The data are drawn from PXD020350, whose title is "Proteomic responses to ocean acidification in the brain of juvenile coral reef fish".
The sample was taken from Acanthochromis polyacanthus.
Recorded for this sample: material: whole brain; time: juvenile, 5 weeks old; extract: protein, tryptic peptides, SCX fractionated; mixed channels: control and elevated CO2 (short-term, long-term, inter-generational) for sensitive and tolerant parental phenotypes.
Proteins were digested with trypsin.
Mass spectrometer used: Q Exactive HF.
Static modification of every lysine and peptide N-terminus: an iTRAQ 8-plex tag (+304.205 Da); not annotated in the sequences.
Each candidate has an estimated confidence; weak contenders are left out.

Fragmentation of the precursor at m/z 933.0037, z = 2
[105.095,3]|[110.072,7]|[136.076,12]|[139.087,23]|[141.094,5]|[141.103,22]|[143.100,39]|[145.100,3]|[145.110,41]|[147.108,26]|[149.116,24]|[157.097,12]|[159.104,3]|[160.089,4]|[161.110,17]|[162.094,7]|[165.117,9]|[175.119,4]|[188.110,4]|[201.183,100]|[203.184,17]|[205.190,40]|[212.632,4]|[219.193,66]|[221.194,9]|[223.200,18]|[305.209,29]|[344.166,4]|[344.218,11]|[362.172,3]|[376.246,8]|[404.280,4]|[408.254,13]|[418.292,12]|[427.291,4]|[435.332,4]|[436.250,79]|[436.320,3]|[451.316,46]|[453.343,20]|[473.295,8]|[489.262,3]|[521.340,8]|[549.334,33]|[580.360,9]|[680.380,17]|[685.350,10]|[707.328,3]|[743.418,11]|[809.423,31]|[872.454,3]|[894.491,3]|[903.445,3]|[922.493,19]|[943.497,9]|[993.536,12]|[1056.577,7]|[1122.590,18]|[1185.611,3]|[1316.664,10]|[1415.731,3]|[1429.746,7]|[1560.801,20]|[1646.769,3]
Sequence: MIMELAEYEK, 0.99
Modifications: only the fixed ones
Chemical formula: C69[13C]14H137N17[15N]2O24S2
Mass error: -0.4 ppm
Intensity explained: 37%
From protein: N-acetyltransferase domain-containing protein (A0A3Q1FZ10)
Location: 19-28
Species: Acanthochromis polyacanthus
Matched peaks: 136.076 immonium Y, 305.209 tag ion, 408.254 a1, 436.250 b1, 451.316 y1, 521.340 a2, 549.334 b2, 580.360 y2, 680.380 b3, 743.418 y3, 809.423 b4, 872.454 y4, 922.493 b5, 943.497 y5, 993.536 b6, 1056.577 y6, 1122.590 b7, 1185.611 y7, 1316.664 y8, 1429.746 y9